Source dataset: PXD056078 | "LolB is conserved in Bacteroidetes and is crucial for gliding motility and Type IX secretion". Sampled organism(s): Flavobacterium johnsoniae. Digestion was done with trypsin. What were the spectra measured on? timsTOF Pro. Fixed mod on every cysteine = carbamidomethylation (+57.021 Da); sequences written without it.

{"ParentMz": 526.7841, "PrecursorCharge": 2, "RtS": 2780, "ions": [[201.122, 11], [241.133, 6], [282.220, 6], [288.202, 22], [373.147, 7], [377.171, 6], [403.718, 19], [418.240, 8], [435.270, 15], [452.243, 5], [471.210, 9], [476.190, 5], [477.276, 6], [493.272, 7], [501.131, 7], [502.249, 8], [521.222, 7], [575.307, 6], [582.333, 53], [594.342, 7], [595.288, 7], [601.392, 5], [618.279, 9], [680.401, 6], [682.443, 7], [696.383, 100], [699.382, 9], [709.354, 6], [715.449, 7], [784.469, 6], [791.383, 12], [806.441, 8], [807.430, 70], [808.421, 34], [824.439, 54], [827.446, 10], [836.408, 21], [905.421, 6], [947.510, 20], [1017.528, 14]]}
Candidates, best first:
  DLQNFFLR [99%]
PTMs: none; Monoisotopic mass: 1051.5451 Da; Mass error: +8.1 ppm; Matched intensity: 43%; Bonds covered: 5 of 7; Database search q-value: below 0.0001; Protein: ATP-binding protein (BKM63_19815, A0A1J7CL53); Residues: 504-511; Species: Flavobacterium johnsoniae; Neutral mass: 1051.554 Da
Peak identities: {"201.122": "a2", "288.202": "y2", "418.240": "y3-NH3", "435.270": "y3", "582.333": "y4", "618.279": "b5", "696.383": "y5", "824.439": "y6"}